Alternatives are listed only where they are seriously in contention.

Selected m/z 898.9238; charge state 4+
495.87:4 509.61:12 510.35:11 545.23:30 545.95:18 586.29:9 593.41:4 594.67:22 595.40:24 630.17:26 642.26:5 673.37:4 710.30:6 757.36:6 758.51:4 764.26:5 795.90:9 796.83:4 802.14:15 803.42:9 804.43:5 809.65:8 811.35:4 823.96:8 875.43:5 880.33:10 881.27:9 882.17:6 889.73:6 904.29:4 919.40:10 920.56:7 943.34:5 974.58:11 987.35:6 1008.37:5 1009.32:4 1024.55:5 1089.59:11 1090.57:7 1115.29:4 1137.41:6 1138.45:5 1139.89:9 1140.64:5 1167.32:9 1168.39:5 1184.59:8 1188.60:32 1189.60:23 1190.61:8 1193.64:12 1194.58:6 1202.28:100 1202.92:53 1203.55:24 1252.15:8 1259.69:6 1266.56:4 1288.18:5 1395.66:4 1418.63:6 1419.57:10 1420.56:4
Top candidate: (+229.16)-VSGISMDVAVPEETGQDPALEVEQCSCPPGYR
Certainty: 90%
PTMs: a TMT 6/10/11-plex tag on the N-terminus; Molecular formula: C149[13C]4H243N38[15N]O54S3; Explained intensity: 27%; Protein match: Basement membrane-specific heparan sulfate proteoglycan core protein (HSPG2, P98160)
Fragment matches:
ion	m/z
y22++	1202.92
y24++	1288.18
b4	586.29
b5	673.37
b7	919.40
b9	1089.59
b9++	545.23
b10	1188.60
b7 isotope	920.56
b9 isotope	1090.57
b10 isotope	1189.60

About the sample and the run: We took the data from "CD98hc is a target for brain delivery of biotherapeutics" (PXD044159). The analysed material came from Homo sapiens. Enzyme: trypsin. Instrument: Orbitrap Fusion, CID. Low-resolution MS/MS; allow 0.5 m/z on fragment masses.